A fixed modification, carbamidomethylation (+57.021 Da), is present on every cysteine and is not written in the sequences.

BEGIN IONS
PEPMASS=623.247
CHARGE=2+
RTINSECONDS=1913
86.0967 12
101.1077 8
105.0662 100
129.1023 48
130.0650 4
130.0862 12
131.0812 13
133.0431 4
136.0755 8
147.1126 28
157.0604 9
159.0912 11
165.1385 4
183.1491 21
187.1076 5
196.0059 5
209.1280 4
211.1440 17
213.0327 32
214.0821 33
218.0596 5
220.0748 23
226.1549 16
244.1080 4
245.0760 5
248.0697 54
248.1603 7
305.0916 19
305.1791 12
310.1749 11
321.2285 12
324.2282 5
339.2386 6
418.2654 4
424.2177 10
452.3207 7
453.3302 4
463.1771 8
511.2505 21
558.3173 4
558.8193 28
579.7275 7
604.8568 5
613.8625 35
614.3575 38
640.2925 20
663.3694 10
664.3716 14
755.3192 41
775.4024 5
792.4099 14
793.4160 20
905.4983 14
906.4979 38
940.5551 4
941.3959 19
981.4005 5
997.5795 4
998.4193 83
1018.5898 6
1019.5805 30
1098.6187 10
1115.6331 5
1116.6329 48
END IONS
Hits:
* SCGWDESNYK | confident, 99%
PTMs: only the fixed ones
Calculated monoisotopic mass: 1244.4768 Da
Intensity explained: 38%
Bond coverage: 9 of 9
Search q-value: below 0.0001
Measured neutral mass: 1244.479 Da
Residues the ladder does not order: none
Peak identities: immonium K 101.11 | y1-H2O 129.10 | y1-NH3 130.09 | immonium C(cam) 133.04 | immonium Y 136.08 | y1 147.11 | immonium W 159.09 | a2 220.07 | b2 248.07 | b3 305.09 | y2 310.17 | y3 424.22 | y4 511.25 | y9++ 579.73 | y5 640.29 | y6 755.32 | y7 941.40 | y8-NH3 981.40 | y8 998.42

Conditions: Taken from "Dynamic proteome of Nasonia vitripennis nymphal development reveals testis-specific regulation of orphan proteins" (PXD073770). Sample source (organism): Nasonia vitripennis. The protein sample was treated with trypsin for digestion. Analysis was carried out on Q Exactive HF.